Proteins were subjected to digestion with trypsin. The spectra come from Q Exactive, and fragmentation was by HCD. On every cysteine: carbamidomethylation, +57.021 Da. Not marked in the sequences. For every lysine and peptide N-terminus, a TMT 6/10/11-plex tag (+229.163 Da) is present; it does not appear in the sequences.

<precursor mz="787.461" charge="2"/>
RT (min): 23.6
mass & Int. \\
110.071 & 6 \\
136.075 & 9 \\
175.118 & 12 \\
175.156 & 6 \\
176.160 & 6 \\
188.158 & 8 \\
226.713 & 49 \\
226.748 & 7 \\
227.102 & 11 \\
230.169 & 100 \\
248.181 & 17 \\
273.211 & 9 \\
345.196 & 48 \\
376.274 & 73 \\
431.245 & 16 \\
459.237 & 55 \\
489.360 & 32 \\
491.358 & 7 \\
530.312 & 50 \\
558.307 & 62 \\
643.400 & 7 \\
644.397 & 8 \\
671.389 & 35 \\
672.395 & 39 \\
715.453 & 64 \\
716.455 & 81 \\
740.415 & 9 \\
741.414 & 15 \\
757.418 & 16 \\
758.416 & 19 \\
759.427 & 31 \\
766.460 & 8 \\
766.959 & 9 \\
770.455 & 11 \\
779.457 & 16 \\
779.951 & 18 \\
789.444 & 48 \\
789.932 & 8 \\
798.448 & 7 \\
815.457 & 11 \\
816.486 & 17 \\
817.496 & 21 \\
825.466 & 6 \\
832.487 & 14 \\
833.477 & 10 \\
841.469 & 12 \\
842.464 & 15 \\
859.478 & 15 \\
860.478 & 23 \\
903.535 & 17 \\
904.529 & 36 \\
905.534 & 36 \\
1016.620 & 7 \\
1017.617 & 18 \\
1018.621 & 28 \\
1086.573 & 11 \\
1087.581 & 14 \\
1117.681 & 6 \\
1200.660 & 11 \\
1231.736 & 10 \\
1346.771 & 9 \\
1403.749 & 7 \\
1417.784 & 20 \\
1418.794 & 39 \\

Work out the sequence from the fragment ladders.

Neutral mass 1572.907 Da (precursor m/z 787.461, 2+).

y series, C-terminal end first, starting from the mass of water plus a proton (19.018):
y1 376.274: +357.256 = K(+229.16)
y2 489.360: +113.086 = L/I
y4 715.453: +226.093 = perhaps E + P (order unknown)
y6 903.535: +188.082 = perhaps S + T (order unknown)
y7 1016.620: +113.085 = L/I
Subtracting the last y ion from MH+: 557.29 = a gap, not read here

We read the b series from the N-terminus, starting from a proton (1.007):
b1 345.196: +344.189 = D with the terminal +229.16
b2 459.237: +114.041 = N
b3 558.307: +99.070 = V
b4 671.389: +113.082 = L/I
b5 758.416: +87.027 = S
b6 859.478: +101.062 = T

Putting the steps together: DNVLST[226.093 Da]LK. This is not a full sequence. Leu and Ile weigh the same, so both are written L.

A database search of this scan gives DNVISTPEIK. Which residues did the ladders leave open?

PE accounts for the 226.093 gap (calc. 226.095).
Total: 1572.913 Da calculated, 1572.907 Da from the precursor.

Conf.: 99%
Assignments: 230.17 -> tag ion; 345.20 -> b1+; 376.27 -> y1+; 431.25 -> a2+; 459.24 -> b2+; 489.36 -> y2+; 530.31 -> a3+; 558.31 -> b3+; 643.40 -> a4+; 671.39 -> b4+; 715.45 -> y4+; 740.42 -> b5-H2O+; 758.42 -> b5+; 841.47 -> b6-H2O+; 859.48 -> b6+; 903.54 -> y6+; 1016.62 -> y7+